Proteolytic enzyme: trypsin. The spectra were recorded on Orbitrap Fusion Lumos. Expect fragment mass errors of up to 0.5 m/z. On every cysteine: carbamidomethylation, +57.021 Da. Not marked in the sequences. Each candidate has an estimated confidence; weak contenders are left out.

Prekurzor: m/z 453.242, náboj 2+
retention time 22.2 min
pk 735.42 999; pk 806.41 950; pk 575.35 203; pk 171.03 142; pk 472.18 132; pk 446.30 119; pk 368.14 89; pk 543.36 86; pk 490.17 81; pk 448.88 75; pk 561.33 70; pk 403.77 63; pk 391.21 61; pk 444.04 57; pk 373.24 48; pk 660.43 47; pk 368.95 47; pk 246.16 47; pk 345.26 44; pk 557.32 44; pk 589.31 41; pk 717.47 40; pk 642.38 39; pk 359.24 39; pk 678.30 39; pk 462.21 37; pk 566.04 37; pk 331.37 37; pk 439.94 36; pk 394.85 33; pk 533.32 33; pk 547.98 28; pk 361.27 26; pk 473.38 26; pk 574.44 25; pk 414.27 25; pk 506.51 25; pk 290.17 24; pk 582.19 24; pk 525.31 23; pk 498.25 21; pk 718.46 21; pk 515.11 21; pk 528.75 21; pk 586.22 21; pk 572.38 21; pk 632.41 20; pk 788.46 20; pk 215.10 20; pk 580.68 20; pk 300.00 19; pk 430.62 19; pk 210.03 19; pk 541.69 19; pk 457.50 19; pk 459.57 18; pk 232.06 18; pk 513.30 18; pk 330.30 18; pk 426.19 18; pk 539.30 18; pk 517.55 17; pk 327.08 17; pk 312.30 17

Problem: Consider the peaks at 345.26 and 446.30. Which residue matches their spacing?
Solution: Measured gap 101.04 versus residue mass 101.05: a match to threonine (T).

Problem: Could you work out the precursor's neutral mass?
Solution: 904.469 Da, obtained as 2 × (m/z − 1.00728).

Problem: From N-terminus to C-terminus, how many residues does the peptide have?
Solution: The peptide is 8 residues long.

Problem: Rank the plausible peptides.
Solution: VACETVVK (confident, 99%)

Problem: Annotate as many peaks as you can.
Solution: y6 735.42 | y7 806.41 | y5 575.35 | b2 171.03 | y4 446.30 | y6++ 368.14 | b5-H2O 543.36 | b5 561.33 | b6 660.43 | y2 246.16 | y3 345.26 | y5-H2O 557.32 | b6-H2O 642.38 | y7-H2O 788.46

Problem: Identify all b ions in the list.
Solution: b2, b5 and b6.

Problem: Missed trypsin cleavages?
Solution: No missed sites.

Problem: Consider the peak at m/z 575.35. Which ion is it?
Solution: You are looking at y5 at m/z 575.35, which corresponds to the last 5 residues (ETVVK), charge 1+.